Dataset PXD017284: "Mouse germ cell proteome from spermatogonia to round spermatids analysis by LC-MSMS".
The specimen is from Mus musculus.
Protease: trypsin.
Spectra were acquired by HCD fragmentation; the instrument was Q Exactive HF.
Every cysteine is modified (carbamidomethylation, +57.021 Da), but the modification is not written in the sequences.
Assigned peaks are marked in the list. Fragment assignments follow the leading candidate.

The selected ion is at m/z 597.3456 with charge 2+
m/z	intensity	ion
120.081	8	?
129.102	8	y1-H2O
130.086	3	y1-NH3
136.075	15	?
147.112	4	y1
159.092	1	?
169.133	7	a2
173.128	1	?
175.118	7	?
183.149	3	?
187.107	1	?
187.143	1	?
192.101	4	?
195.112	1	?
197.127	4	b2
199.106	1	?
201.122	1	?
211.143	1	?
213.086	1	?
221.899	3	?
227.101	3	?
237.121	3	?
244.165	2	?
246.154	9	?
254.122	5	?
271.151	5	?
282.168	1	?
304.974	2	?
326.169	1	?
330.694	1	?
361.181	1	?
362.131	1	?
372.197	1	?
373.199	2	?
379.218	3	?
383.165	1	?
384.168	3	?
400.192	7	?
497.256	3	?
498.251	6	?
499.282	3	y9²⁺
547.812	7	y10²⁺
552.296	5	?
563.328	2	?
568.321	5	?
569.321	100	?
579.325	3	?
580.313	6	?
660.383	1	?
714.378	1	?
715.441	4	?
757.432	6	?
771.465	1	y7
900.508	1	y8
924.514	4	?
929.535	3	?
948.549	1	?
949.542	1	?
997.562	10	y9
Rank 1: VPPEGLLQNVK (90%)
Modifications: none; Mass error: -4.1 ppm; Share of listed intensity explained: 16%; Cleavages seen: 5 of 10; Taxon: Mus musculus; Precursor neutral mass: 1192.677 Da; Order not fixed by the main ion series: G5-V10